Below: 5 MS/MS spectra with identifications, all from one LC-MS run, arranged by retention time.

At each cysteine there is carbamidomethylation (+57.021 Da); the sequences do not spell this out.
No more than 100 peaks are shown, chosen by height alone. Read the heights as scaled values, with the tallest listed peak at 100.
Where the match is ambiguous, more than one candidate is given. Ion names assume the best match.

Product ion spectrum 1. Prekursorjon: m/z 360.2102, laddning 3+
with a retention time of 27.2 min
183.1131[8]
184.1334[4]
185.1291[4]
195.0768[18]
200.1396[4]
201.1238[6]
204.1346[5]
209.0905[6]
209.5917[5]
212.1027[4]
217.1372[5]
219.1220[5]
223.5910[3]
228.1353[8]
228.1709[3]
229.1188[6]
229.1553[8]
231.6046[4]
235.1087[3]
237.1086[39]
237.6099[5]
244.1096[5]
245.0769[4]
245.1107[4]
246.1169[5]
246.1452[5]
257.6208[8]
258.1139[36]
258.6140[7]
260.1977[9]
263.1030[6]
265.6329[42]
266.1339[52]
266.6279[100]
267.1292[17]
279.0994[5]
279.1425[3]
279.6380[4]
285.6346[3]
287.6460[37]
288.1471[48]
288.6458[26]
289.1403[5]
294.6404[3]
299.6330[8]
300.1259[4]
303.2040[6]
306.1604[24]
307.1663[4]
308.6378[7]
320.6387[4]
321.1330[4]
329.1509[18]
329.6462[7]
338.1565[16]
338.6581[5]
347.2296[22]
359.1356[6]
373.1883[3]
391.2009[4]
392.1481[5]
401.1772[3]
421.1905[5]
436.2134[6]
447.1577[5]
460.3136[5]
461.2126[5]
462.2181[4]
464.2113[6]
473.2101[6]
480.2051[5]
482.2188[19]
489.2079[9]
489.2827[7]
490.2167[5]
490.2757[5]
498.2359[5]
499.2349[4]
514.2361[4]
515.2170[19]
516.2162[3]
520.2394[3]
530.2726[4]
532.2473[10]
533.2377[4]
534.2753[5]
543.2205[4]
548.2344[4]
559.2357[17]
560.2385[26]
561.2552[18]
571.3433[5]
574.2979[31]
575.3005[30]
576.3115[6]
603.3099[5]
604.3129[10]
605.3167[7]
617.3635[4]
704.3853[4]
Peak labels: 260.1977 y2 +LK, 347.2296 y3 +S, 460.3136 y4 +L, 704.3853 y6 +DE, 228.1709 b2 +VK, 571.3433 y5-H2O
ID: VKFDELSLK [strong, 90%]

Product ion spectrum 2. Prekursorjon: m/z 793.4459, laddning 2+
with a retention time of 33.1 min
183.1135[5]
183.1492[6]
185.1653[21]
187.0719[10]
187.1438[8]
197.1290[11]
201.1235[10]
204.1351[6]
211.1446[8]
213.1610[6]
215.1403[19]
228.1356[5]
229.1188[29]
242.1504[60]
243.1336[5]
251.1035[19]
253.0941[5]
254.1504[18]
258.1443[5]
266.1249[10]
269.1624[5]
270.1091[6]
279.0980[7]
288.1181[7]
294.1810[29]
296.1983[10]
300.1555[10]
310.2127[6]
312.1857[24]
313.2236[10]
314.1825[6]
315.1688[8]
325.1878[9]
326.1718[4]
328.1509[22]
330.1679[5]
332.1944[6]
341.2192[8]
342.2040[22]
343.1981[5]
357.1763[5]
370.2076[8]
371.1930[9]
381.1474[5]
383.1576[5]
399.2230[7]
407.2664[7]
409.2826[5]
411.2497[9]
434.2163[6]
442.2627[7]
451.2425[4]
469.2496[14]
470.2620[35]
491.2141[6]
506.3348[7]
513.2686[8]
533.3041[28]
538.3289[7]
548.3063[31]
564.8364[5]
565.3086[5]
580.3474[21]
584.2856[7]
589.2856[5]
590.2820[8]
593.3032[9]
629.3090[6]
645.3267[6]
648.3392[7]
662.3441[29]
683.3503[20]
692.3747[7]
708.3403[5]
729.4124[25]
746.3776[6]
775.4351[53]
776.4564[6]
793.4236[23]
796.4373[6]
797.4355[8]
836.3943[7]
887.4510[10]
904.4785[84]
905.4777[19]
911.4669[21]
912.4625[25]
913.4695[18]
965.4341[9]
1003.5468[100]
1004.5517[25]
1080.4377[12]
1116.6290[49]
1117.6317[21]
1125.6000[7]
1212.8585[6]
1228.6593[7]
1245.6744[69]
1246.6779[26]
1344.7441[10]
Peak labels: 411.2497 y3 +VHR, 548.3063 y4 +H, 662.3441 y5 +N, 775.4351 y6 +I, 904.4785 y7 +E, 1003.5468 y8 +V, 1116.6290 y9 +L, 1245.6744 y10 +E, 1344.7441 y11 +V, 729.4124 y12++ +L, 242.1504 b3 +AGL, 341.2192 b4 +V, 470.2620 b5 +E, 645.3267 y5-NH3, 887.4510 y7-NH3, 313.2236 a4, 185.1653 int(LV-CO), 201.1235 int(VE-CO), 213.1610 int(LV), 215.1403 int(EL-CO), 228.1356 int(IN), 229.1188 int(VE), 243.1336 int(EL), 342.2040 int(LVE), 357.1763 int(EIN), 399.2230 int(GLVE), 905.4777 y7 iso1, 1004.5517 y8 iso1, 1117.6317 y9 iso1, 1246.6779 y10 iso1
ID: AGLVELVEINHVHR [very strong, 99%]
Looks chimeric with: ASLGETIDIVDHQGK [z=2] - 204.1351 y2, 332.1944 y3, 469.2496 y4, 683.3503 y6, 796.4373 y7, 911.4669 y8, 1125.6000 y10

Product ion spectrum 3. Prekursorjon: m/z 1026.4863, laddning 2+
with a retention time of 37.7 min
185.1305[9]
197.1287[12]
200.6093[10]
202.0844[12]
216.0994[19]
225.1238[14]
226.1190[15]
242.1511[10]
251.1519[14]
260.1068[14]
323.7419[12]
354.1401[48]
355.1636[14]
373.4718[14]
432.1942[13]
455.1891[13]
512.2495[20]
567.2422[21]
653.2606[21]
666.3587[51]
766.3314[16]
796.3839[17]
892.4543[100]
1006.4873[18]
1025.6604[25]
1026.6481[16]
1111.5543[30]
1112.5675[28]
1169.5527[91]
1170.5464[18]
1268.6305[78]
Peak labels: 666.3587 y6, 892.4543 y8 +PE, 1006.4873 y9 +N, 1169.5527 y10 +Y, 1268.6305 y11 +V, 354.1401 b3 +SEH, 455.1891 b4 +T, 653.2606 b6-H2O, 766.3314 b7-H2O, 185.1305 int(AL), 242.1511 int(GAL), 355.1636 int(PEGA), 1170.5464 y10 iso1
ID: SEHTDTLVYNPEGALSYR [strong, 90%]

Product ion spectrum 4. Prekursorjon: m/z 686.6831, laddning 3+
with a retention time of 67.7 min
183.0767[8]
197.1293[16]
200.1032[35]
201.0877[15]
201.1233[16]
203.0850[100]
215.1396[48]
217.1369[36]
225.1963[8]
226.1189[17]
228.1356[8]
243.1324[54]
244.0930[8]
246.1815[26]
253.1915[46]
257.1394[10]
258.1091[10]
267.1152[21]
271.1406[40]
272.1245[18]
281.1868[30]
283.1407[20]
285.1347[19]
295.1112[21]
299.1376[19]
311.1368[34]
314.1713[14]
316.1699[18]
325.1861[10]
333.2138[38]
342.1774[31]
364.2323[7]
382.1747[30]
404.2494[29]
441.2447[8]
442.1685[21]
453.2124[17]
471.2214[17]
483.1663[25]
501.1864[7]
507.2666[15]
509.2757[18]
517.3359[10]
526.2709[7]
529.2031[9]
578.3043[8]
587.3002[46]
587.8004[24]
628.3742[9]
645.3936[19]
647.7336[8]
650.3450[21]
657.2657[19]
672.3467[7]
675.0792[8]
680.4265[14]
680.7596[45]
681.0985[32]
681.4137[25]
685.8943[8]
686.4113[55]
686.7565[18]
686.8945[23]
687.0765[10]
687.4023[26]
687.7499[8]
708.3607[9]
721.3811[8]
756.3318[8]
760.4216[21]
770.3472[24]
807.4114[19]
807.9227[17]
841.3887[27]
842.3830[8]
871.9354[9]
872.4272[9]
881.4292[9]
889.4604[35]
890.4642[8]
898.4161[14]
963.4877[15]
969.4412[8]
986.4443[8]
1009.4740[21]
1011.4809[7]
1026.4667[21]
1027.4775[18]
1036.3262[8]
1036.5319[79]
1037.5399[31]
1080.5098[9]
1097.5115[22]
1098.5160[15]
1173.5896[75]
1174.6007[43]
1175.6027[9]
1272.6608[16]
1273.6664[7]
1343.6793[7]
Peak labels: 246.1815 y2 +VK, 333.2138 y3 +S, 404.2494 y4 +A, 517.3359 y5 +L, 645.3936 y6 +Q, 760.4216 y7 +D, 889.4604 y8 +E, 1036.5319 y9 +F, 1173.5896 y10 +H, 587.3002 y10++, 1272.6608 y11 +V, 1343.6793 y12 +A, 672.3467 y12++, 807.4114 y16++, 871.9354 y17++ +E, 203.0850 b2 +AM, 316.1699 b3 +I, 628.3742 y6-NH3, 898.4161 b18-NH3++, 200.1032 int(AGA), 258.1091 int(EAG), 271.1406 int(AGAA), 314.1713 int(IEA), 529.2031 int(HFED), 587.8004 y10++ iso1, 890.4642 y8 iso1, 1037.5399 y9 iso1, 1174.6007 y10 iso1, 1175.6027 y10 iso2, 1273.6664 y11 iso1
ID: AMIEAGAAAVHFEDQLASVK [very strong, 99%]

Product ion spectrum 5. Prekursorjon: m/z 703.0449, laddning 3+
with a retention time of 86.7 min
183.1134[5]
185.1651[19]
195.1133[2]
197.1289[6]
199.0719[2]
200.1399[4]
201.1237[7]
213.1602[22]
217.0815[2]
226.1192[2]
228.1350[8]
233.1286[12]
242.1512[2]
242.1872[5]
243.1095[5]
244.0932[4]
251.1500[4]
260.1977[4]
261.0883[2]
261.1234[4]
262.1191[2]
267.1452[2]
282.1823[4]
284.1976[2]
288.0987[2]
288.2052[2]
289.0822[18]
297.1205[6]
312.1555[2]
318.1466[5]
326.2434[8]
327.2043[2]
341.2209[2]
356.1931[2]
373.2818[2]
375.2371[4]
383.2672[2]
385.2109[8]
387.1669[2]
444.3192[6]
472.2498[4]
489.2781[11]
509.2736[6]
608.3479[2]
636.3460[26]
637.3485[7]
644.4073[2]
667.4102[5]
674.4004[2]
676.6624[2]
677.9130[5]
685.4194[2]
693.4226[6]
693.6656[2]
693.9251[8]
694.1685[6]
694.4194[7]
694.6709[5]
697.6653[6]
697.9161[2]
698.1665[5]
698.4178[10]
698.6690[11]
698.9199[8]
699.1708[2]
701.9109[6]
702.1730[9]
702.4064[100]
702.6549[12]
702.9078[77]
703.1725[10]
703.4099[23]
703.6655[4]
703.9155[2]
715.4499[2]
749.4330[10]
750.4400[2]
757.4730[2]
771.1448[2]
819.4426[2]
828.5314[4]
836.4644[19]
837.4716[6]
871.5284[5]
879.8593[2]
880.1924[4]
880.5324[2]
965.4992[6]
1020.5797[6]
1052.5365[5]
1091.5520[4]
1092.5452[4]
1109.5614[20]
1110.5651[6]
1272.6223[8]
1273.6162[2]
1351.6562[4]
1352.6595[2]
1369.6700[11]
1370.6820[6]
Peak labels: 288.2052 y2 +LR, 375.2371 y3 +S, 489.2781 y4 +N, 636.3460 y5 +F, 749.4330 y6 +L, 836.4644 y7 +S, 965.4992 y8 +E, 1052.5365 y9 +S, 1109.5614 y10 +G, 1272.6223 y11 +Y, 1369.6700 y12 +P, 213.1602 b2 +IV, 326.2434 b3 +I, 667.4102 b7, 472.2498 y4-NH3, 819.4426 y7-NH3, 1091.5520 y10-H2O, 1351.6562 y12-H2O, 185.1651 a2, 183.1134 int(SL-H2O), 199.0719 int(SE-H2O), 201.1237 int(SL), 217.0815 int(SE), 226.1192 int(GAP), 233.1286 int(PY-CO), 243.1095 int(ANG), 261.1234 int(PY), 262.1191 int(FN), 284.1976 int(IVA), 318.1466 int(PYG), 383.2672 int(VIVA), 637.3485 y5 iso1, 750.4400 y6 iso1, 837.4716 y7 iso1, 1110.5651 y10 iso1, 1273.6162 y11 iso1, 1352.6595 y12-H2O iso1, 1370.6820 y12 iso1
ID: IVIVANGAPYGSESLFNSLR [very strong, 99%]

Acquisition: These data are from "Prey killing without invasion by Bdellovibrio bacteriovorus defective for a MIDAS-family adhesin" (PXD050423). Urea denaturation, TCEP reduction, chloroacetamide alkylation, LysC and trypsin digestion, C18 stage-tip desalting; nanoLC (C18, 120 min gradient) on Q Exactive, DDA, HCD. Recorded for this sample: organism: Escherichia coli prey with Bdellovibrio bacteriovorus predator; strain: B. bacteriovorus HD100 Δbd0875 on E. coli S17-1; material: empty bdelloplasts enriched by Percoll gradient; genotype: predator deletion of bd0875 (MIDAS adhesin). The digest was prepared with trypsin. MS/MS on Q Exactive, fragmentation by HCD.